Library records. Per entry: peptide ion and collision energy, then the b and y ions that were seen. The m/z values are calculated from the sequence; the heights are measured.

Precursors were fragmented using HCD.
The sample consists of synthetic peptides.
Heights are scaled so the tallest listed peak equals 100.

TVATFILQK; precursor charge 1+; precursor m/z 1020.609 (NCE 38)
147.1128 | 12 (y(1)); 201.1234 | 100 (b(2));
272.1605 | 55 (b(3)); 275.1714 | 33 (y(2));
373.2082 | 41 (b(4)); 388.2554 | 30 (y(3));
501.3395 | 13 (y(4)); 520.2766 | 17 (b(5));
633.3607 | 6 (b(6)); 648.4079 | 5 (y(5));
749.4556 | 3 (y(6))

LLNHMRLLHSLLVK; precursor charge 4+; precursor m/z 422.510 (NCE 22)
147.1128 | 16 (y(1)); 227.1754 | 31 (b(2));
246.1812 | 3 (y(2)); 359.2653 | 9 (y(3));
376.8868 | 10 (b(9) 3+); 405.8975 | 6 (b(10) 3+);
439.7551 | 3 (b(7) 2+); 449.6078 | 15 (y(11) 3+);
472.3493 | 3 (y(4)); 481.2869 | 3 (b(12) 3+);
487.6221 | 98 (y(12) 3+); 525.3168 | 100 (y(13) 3+);
559.3813 | 6 (y(5)); 564.8266 | 11 (b(9) 2+);
605.3787 | 6 (y(10) 2+); 608.3426 | 12 (b(10) 2+);
664.8846 | 6 (b(11) 2+); 673.9081 | 5 (y(11) 2+);
696.4403 | 3 (y(6)); 721.4266 | 9 (b(12) 2+)

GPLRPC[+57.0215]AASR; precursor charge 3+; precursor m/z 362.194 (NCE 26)
155.0815 | 7 (b(2)); 175.1190 | 5 (y(1));
212.6370 | 3 (b(4) 2+); 262.1510 | 3 (y(2));
268.1656 | 1 (b(3)); 331.1580 | 6 (y(6) 2+);
333.1881 | 5 (y(3)); 341.1787 | 1 (b(6) 2+);
376.6972 | 1 (b(7) 2+); 404.2252 | 5 (y(4));
409.2085 | 20 (y(7) 2+); 412.2158 | 1 (b(8) 2+);
424.2667 | 2 (b(4)); 465.7505 | 100 (y(8) 2+);
514.2769 | 6 (y(9) 2+); 564.2559 | 3 (y(5));
661.3086 | 13 (y(6))

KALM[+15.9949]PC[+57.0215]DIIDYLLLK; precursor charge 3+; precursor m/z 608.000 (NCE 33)
147.1128 | 10 (y(1)); 200.1394 | 1 (b(2));
230.6330 | 2 (b(4) 2+); 260.1969 | 20 (y(2));
279.1594 | 1 (b(5) 2+); 313.2234 | 9 (b(3));
325.2178 | 1 (y(5) 2+); 359.1747 | 2 (b(6) 2+);
373.2809 | 21 (y(3)); 416.6882 | 13 (b(7) 2+);
439.2733 | 4 (y(7) 2+); 460.2588 | 53 (b(4));
473.2303 | 6 (b(8) 2+); 486.3650 | 12 (y(4));
529.7723 | 1 (b(9) 2+); 557.3116 | 3 (b(5));
587.2858 | 1 (b(10) 2+); 649.4283 | 33 (y(5));
668.8174 | 1 (b(11) 2+); 681.8705 | 7 (y(11) 2+);
717.3422 | 8 (b(6)); 725.3594 | 1 (b(12) 2+);
755.3882 | 1 (y(12) 2+); 764.4553 | 100 (y(6));
832.3692 | 94 (b(7)); 847.4488 | 1 (y(14) 2+);
877.5393 | 72 (y(7)); 945.4532 | 44 (b(8));
990.6234 | 7 (y(8)); 1058.5374 | 1 (b(9));
1105.6504 | 8 (y(9)); 1173.5642 | 4 (b(10));
1265.6810 | 1 (y(10)); 1336.6276 | 1 (b(11))

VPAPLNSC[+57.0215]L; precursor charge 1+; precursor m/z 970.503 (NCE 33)
197.1284 | 19 (b(2)); 268.1656 | 15 (b(3));
292.1326 | 20 (y(2)); 365.2183 | 13 (b(4));
379.1646 | 6 (y(3)); 478.3024 | 13 (b(5));
493.2075 | 10 (y(4)); 592.3453 | 11 (b(6));
606.2916 | 5 (y(5)); 679.3774 | 5 (b(7));
703.3444 | 100 (y(6)); 774.3815 | 11 (y(7));
839.4080 | 2 (b(8)); 871.4342 | 20 (y(8))

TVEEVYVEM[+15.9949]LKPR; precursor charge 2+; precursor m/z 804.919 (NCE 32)
175.1190 | 19 (y(1)); 201.1234 | 92 (b(2));
272.1717 | 71 (y(2)); 330.1660 | 42 (b(3));
400.2667 | 24 (y(3)); 459.2086 | 68 (b(4));
513.3508 | 16 (y(4)); 526.2839 | 10 (y(8) 2+);
558.2770 | 17 (b(5)); 575.8181 | 7 (y(9) 2+);
640.3394 | 12 (y(10) 2+); 660.3862 | 19 (y(5));
704.8607 | 21 (y(11) 2+); 721.3403 | 10 (b(6));
789.4287 | 46 (y(6)); 820.4087 | 2 (b(7));
888.4971 | 48 (y(7)); 1051.5604 | 100 (y(8));
1150.6289 | 30 (y(9)); 1279.6715 | 18 (y(10));
1408.7141 | 30 (y(11))

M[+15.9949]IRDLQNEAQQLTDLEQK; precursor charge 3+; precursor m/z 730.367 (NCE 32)
147.1128 | 77 (y(1)); 261.1267 | 11 (b(2));
275.1714 | 56 (y(2)); 387.2024 | 32 (b(6) 2+);
404.2140 | 37 (y(3)); 417.2278 | 10 (b(3));
444.2238 | 26 (b(7) 2+); 508.7451 | 51 (b(8) 2+);
517.2980 | 48 (y(4)); 544.2637 | 13 (b(9) 2+);
608.2930 | 10 (b(10) 2+); 632.3250 | 43 (y(5));
645.3389 | 49 (b(5)); 672.3223 | 12 (b(11) 2+);
733.3727 | 100 (y(6)); 773.3975 | 91 (b(6));
779.3881 | 16 (b(13) 2+); 829.4232 | 9 (y(14) 2+);
846.4567 | 66 (y(7)); 887.4404 | 43 (b(7));
974.5153 | 30 (y(8)); 1016.4830 | 33 (b(8));
1087.5200 | 45 (b(9)); 1102.5739 | 14 (y(9));
1173.6110 | 13 (y(10)); 1215.5786 | 13 (b(10))